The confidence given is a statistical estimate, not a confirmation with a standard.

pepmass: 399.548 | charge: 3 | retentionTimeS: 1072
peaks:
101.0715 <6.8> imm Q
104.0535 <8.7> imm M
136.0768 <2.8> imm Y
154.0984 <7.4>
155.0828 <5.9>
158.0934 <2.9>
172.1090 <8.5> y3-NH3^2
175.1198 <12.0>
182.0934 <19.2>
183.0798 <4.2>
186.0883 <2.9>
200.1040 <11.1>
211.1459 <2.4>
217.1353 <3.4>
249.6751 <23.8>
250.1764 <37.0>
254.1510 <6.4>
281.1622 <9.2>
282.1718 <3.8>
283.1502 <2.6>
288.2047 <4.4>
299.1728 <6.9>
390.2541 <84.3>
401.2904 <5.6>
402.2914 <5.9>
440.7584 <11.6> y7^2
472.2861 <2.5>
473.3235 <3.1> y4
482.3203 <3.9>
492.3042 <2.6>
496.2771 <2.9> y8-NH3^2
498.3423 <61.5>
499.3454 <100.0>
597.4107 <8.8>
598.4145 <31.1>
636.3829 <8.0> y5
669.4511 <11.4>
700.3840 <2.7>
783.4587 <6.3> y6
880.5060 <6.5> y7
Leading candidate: MGQPFYLRGK
Estimated confidence: 90%
Other contenders: none close
Molecular formula: C55H85N15O13S; Matched intensity: 12%; Bonds covered: 4 of 9; Protein match: Elongation factor G (DEACI_2069, A0A8S0VWZ4); Protein's organism: Acididesulfobacillus acetoxydans; Measured neutral mass: 1195.622 Da; Order taken from the database: M1-Q3, L7-K10

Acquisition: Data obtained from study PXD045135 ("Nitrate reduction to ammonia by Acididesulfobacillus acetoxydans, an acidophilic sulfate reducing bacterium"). The analysed material came from Acididesulfobacillus acetoxydans. Conditions of this sample: strain: DSM 29876; material: cells; medium: anoxic basal medium with glycerol and yeast extract; time: mid-exponential phase; treatment: sulfate as electron acceptor (20 mM sulfate). Proteins were cut into peptides with trypsin. Peptides were fragmented with HCD and the spectra were recorded on Orbitrap Exploris 480.